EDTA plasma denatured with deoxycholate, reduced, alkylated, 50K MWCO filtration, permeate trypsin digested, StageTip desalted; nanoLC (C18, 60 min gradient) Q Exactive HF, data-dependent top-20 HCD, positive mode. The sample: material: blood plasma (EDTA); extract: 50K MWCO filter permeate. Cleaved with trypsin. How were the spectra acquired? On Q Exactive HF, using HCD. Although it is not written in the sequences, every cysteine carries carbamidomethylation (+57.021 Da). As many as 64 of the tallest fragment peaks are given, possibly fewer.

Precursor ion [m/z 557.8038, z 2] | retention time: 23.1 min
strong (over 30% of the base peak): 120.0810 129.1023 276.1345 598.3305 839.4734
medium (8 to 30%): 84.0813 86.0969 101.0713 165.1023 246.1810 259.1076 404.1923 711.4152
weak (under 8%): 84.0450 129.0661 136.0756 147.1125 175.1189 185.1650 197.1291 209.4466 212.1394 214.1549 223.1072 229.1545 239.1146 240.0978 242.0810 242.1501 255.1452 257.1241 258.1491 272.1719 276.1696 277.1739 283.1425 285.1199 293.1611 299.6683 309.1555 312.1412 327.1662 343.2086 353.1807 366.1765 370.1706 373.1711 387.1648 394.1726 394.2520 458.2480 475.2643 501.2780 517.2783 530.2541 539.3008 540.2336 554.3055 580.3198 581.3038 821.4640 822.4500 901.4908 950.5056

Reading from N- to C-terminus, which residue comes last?
Arginine (R)

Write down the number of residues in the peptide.
The peptide is 10 residues long.

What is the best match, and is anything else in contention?
FQQLPGTAPR
Certainty: near certain, 99%
Runners-up: none found

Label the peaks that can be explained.
84.0450 = immonium Q-NH3 | 86.0969 = immonium L/I | 101.0713 = immonium Q | 120.0810 = immonium F | 175.1189 = y1 | 214.1549 = internal-QL-CO | 242.1501 = internal-QL | 255.1452 = y2-NH3 | 257.1241 = internal-QQ | 259.1076 = b2-NH3 | 272.1719 = y2 | 276.1345 = b2 | 299.6683 = y6++ | 327.1662 = internal-PGTA | 343.2086 = y3 | 387.1648 = b3-NH3 | 404.1923 = b3 | 475.2643 = y9-H2O++ | 501.2780 = y5 | 517.2783 = b4 | 580.3198 = y6-H2O | 581.3038 = y6-NH3 | 598.3305 = y6 | 711.4152 = y7 | 821.4640 = y8-H2O | 822.4500 = y8-NH3 | 839.4734 = y8 | 950.5056 = y9-NH3

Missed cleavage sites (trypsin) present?
Zero.

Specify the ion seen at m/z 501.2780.
m/z 501.2780 = y5; the last 5 residues (GTAPR), charge 1+.

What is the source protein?
Ig-like domain-containing protein (A0A452R3D9, Ursus americanus), residues 37 to 46 (shared; other genes: 1).

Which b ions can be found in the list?
b2, b3 and b4.